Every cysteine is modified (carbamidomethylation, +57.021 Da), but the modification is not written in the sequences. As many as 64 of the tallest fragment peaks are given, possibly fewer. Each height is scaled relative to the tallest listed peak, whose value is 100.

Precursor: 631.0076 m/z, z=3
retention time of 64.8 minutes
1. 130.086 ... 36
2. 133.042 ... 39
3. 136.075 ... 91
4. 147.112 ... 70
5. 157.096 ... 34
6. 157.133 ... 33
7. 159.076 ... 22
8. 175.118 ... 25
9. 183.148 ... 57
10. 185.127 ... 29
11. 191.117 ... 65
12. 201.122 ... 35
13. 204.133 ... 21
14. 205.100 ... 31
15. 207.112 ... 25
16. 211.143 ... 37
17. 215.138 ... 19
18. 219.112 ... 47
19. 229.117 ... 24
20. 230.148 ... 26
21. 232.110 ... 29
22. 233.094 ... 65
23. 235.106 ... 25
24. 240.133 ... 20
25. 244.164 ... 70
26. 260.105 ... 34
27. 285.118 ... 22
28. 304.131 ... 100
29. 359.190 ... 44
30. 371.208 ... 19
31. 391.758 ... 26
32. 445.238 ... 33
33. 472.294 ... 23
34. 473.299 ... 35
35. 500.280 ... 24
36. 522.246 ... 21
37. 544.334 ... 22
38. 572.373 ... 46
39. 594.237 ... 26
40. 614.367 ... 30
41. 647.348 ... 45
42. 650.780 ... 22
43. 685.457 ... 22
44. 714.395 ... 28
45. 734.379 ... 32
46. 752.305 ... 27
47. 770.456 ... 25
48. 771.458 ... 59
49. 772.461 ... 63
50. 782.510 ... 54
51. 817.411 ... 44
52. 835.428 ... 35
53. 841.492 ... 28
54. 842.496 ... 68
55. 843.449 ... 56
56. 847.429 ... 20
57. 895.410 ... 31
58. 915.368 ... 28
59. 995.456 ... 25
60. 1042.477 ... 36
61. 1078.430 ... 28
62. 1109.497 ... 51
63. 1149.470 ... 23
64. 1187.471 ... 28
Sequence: TRELFSTCNPIVTKPK (confidence 0.99)
Modified residues: only the fixed ones | Theoretical neutral mass: 1890.0033 Da | Matched intensity: 26% | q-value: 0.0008 | Source protein: Heat shock protein 4b (HSPA4, A0A671WZR4) | Protein positions: 780-795 | Neutral mass: 1890.001 Da
Fragment ions:
y1-NH3: 130.086
imm C(cam): 133.042
y1: 147.112
y2: 244.164
y7^2+: 391.758
b4: 500.280
y5: 572.373
b5: 647.348
y6: 685.457
b6: 734.379
y7: 782.510
b7-H2O: 817.411
b7: 835.428
b8: 995.456
b9: 1109.497

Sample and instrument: The sample derives from Sparus aurata. Digestion was done with trypsin. Instrument of acquisition: Q Exactive.